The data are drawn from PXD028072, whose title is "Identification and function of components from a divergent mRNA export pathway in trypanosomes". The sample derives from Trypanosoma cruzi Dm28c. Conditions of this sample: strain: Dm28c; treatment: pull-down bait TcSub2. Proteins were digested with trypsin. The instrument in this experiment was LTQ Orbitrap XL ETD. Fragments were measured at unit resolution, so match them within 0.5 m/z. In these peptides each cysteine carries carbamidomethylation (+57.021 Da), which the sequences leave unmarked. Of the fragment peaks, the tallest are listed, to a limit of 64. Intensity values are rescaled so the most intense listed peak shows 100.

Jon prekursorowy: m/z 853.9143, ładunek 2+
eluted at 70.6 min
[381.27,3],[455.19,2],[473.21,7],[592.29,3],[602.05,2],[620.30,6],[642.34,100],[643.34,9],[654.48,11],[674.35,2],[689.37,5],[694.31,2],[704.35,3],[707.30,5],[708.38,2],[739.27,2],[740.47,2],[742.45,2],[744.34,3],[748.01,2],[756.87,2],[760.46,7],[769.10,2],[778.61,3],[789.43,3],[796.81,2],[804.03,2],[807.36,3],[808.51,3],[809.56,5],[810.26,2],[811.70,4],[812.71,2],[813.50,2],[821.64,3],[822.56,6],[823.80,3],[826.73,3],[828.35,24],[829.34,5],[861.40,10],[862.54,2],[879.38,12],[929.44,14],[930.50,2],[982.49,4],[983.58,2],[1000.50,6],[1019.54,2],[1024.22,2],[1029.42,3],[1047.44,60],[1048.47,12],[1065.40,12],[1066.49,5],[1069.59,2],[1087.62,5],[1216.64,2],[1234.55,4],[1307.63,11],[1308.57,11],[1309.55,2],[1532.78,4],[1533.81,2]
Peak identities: 642.34 y5 | 828.35 y6 | 929.44 y7 | 1000.50 y8 | 1087.62 y9 | 1234.55 y10 | 473.21 b4 | 620.30 b5 | 707.30 b6 | 879.38 b8 | 1065.40 b9 | 1532.78 b13 | 982.49 y8-H2O | 1069.59 y9-H2O | 1216.64 y10-H2O | 455.19 b4-H2O | 689.37 b6-H2O | 760.46 b7-H2O | 861.40 b8-H2O | 1047.44 b9-H2O | 592.29 a5 | 643.34 y5 13C | 708.38 b6 13C | 829.34 y6 13C | 862.54 b8-H2O 13C | 930.50 y7 13C | 1066.49 b9 13C | 1533.81 b13 13C
Ranking:
- [Gln->pyro-Glu]-QTLM[Oxidation]FSATWPQEIR (prob. 99%)
PTMs: cyclisation to pyroglutamate on the N-terminus and oxidation on M4 | Chemical formula: C77H115N19O23S | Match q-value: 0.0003 | Protein: Probable eukaryotic initiation factor 4A (TCDM_08197, V5AST3) | Species: Trypanosoma cruzi | Order taken from the database: Q1-M4, P10-I13